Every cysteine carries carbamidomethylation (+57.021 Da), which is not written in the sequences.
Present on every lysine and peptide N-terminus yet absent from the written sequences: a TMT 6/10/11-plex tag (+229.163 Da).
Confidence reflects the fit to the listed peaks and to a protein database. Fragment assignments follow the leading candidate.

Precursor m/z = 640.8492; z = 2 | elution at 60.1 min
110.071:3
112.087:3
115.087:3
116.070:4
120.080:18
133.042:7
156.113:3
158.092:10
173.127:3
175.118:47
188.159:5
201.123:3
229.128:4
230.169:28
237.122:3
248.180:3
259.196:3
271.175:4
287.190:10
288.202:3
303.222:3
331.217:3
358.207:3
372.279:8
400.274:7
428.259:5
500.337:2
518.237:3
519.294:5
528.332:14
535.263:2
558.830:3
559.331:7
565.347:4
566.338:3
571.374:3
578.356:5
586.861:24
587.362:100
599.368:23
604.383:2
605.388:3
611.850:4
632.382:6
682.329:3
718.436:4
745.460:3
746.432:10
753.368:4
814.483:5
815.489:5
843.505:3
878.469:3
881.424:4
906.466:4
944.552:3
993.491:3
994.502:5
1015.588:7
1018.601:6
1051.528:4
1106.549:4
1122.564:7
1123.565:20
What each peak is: y1 +R 175.118, y2 +L 288.202, y4 +CS 535.263, y5 +F 682.329, y6 +A 753.368, y7 +Q 881.424, y8 +L 994.502, b1 +G 287.190, b2 +L 400.274, b3 +Q 528.332, b4 +A 599.368, b5 +F 746.432, b6 +C 906.466, b7 +S 993.491, y1-NH3 158.092, y2-NH3 271.175, y3-NH3 358.207, y4-NH3 518.237, a1 259.196, a2 372.279, a3 500.337, a4 571.374, a5 718.436, a6 878.469, imm R-NH3 112.087, imm F 120.080, imm C(cam) 133.042, intact tag 230.169
Assignment: GLQAFCSLR
ID confidence: 99%
PTMs: only the fixed ones | Elemental formula: C53[13C]4H94N15[15N]O15S | Calculated monoisotopic mass: 1279.6910 Da | Precursor mass error: -5.6 ppm | Matched intensity: 46% | Backbone bonds with an ion: 8 of 8 | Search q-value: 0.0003 | Taxon: Mus musculus | Measured neutral mass: 1279.684 Da | Order not fixed by the main ion series: none

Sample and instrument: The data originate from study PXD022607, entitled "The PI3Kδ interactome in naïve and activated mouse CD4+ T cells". This one is from Mus musculus. The protein sample was treated with trypsin for digestion. Mass spectrometer Q Exactive Plus, fragmentation HCD.